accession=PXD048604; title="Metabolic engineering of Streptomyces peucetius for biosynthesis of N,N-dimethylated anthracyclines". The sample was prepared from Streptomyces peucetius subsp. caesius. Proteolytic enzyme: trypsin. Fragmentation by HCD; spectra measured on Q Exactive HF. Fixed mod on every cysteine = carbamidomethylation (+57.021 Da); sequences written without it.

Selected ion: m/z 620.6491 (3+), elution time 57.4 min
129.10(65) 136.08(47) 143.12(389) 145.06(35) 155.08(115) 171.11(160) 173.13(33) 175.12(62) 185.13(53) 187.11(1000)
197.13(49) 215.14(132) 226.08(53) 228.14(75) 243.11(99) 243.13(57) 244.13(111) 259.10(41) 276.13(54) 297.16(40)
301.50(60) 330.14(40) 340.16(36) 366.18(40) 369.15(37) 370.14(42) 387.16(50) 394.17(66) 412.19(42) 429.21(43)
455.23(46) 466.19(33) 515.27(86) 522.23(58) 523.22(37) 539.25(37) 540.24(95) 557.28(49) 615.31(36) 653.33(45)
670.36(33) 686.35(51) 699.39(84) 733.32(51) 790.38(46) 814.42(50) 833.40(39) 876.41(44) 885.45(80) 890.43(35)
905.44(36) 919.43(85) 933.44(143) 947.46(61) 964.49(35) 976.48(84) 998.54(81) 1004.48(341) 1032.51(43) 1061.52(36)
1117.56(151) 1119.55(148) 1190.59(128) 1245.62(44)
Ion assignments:
143.12	a2
145.06	GS internal
155.08	GP internal
171.11	b2
185.13	IA internal
187.11	y2
215.14	LE-CO internal
228.14	b3
243.11	NQ internal
243.13	LE internal
244.13	y3
259.10	GSN internal
297.16	b4-H2O
330.14	SNQ internal
387.16	GSNQ internal
412.19	b5-NH3
429.21	b5
539.25	b6-H2O
540.24	b6-NH3
653.33	b7-NH3
670.36	b7
790.38	y8
919.43	y9
1032.51	y10
1119.55	y11
1190.59	y12
Peptide call: GLGSNQIASLEREFGGGPA (confident, 99%)
Modified residues: none | Calculated monoisotopic mass: 1858.9173 Da | Mass error: +4.4 ppm | Matched intensity: 56% | Bond coverage: 10 of 18 | Neutral mass: 1858.925 Da